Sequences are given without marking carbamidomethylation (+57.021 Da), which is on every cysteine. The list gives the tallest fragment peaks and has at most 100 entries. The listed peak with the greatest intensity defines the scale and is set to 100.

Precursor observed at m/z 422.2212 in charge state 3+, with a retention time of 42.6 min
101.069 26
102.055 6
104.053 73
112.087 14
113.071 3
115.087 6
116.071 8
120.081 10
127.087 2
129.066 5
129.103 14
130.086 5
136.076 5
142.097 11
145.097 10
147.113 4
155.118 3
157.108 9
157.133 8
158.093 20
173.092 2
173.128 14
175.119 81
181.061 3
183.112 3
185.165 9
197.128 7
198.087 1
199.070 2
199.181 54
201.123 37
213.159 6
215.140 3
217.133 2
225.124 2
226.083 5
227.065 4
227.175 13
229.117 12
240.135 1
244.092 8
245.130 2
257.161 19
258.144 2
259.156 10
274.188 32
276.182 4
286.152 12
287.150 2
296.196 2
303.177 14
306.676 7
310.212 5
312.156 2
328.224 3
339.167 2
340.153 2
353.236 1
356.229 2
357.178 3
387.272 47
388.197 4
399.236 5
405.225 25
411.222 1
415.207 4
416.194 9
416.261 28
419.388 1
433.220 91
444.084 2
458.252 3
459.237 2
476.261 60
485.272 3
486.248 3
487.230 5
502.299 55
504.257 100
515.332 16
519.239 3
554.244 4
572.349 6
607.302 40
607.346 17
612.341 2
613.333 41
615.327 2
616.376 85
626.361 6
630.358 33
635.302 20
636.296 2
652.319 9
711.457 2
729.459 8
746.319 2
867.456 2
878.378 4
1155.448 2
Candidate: RFEAMQDIVR (99%)
PTMs: none | Chemical formula: C54H89N17O16S | Calculated mass: 1263.6394 Da | Error: +1.9 ppm | Share of listed intensity explained: 64% | Cleavages seen: 7 of 9 | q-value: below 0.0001 | Observed mass: 1263.642 Da
Fragment ions: b(4) 504.257, b(3) 433.220, y(1) 175.119, immonium M 104.053, a(4) 476.261, y(4) 502.299, y(3) 387.272, y(5)-NH3 613.333, a(5) 607.302, internal DI-CO 201.123, y(5) 630.358, y(2) 274.188, a(3) 405.225, b(5) 635.302, y(1)-NH3 158.093, y(2)-NH3 257.161, immonium R-NH3 112.087, internal DI 229.117, immonium F 120.081, internal IV-CO 185.165, b(3)-NH3 416.194, y(1)-H2O 157.108, internal QD 244.092, y(5)-H2O^2 306.676, immonium E 102.055, internal IV 213.159, b(4)-NH3 487.230, b(3)-H2O 415.207, b(7) 878.378, a(2) 276.182, internal QDI 357.178, y(4)-NH3 485.272, b(4)-H2O 486.248, y(5)-H2O 612.341, b(2)-NH3 287.150

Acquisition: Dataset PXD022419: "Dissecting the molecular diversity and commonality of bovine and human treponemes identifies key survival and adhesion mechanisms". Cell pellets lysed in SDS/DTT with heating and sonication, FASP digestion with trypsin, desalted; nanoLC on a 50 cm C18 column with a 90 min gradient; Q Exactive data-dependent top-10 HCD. Conditions of this sample: material: cell pellet. Digestion enzyme: trypsin. MS/MS acquired on Q Exactive.